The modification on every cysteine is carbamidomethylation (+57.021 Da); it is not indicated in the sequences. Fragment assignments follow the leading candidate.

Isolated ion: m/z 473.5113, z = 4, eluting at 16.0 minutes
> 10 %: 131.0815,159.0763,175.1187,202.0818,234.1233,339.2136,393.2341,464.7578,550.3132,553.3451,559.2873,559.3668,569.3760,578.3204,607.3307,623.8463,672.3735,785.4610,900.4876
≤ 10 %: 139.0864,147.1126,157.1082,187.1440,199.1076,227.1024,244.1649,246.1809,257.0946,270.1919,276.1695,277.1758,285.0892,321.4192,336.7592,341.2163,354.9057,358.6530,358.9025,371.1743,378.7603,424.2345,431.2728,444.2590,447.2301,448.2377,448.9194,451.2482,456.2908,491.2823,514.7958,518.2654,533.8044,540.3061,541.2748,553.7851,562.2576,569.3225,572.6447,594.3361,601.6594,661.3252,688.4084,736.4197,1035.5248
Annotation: 672.3735 is y11²⁺; 393.2341 is y6²⁺; 785.4610 is y6; 175.1187 is y1; 607.3307 is y15³⁺; 578.3204 is y14³⁺; 559.2873 is int(PFAKD); 131.0815 is a2; 559.3668 is y4; 159.0763 is b2; 202.0818 is int(SN); 623.8463 is y10²⁺; 900.4876 is y7; 550.3132 is y9²⁺; 276.1695 is int(FK); 736.4197 is y12²⁺; 688.4084 is y5; 431.2728 is y3; 157.1082 is y1-H2O; 553.7851 is b10²⁺; 540.3061 is y13³⁺; 491.2823 is y12³⁺; 444.2590 is int(KPFA); 227.1024 is int(PE); 514.7958 is y8²⁺; 199.1076 is int(PE-CO)
Peptide: ASNFKPFAKDPEKQKR
ID confidence: almost certain
Calculated monoisotopic mass: 1890.0112 Da
Precursor mass error: +2.6 ppm
Share of listed intensity explained: 62%
Cleavages seen: 14 of 15
Source protein: G patch domain-containing protein 1 (GPATCH1, Q9BRR8)
Taxon: Homo sapiens
Neutral mass: 1890.016 Da

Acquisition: Origin (species): Homo sapiens. Sample details: strain: HEK293T; material: cells. The peptides result from digestion with trypsin. Fragment ions were generated by HCD.